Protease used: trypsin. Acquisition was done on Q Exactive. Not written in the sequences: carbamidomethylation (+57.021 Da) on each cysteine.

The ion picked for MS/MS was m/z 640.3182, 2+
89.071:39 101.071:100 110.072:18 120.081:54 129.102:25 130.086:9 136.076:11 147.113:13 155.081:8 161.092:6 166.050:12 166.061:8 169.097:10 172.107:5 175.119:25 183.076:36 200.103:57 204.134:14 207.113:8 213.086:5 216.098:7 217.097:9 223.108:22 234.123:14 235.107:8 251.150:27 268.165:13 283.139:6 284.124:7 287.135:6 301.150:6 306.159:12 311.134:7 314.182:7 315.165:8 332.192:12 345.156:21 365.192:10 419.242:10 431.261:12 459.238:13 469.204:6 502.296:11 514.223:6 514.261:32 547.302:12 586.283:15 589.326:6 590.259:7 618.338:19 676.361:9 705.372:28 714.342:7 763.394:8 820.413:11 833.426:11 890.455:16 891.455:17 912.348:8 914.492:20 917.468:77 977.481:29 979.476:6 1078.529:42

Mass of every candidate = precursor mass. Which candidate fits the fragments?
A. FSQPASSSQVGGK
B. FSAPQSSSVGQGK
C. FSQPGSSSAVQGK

(C)

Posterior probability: 99%
Fragment annotation:
m/z 101.07: Q immonium
m/z 120.08: F immonium
m/z 129.10: y1-18
m/z 130.09: y1-17
m/z 147.11: y1
m/z 204.13: y2
m/z 207.11: a2
m/z 217.10: b2-18
m/z 235.11: b2
m/z 283.14: internal-QPG
m/z 314.18: y3-18
m/z 315.17: y3-17
m/z 332.19: y3
m/z 345.16: b3-18
m/z 431.26: y4
m/z 459.24: y10(2+)
m/z 502.30: y5
m/z 514.26: y11-18(2+)
m/z 589.33: y6
m/z 676.36: y7
m/z 763.39: y8
m/z 820.41: y9
m/z 917.47: y10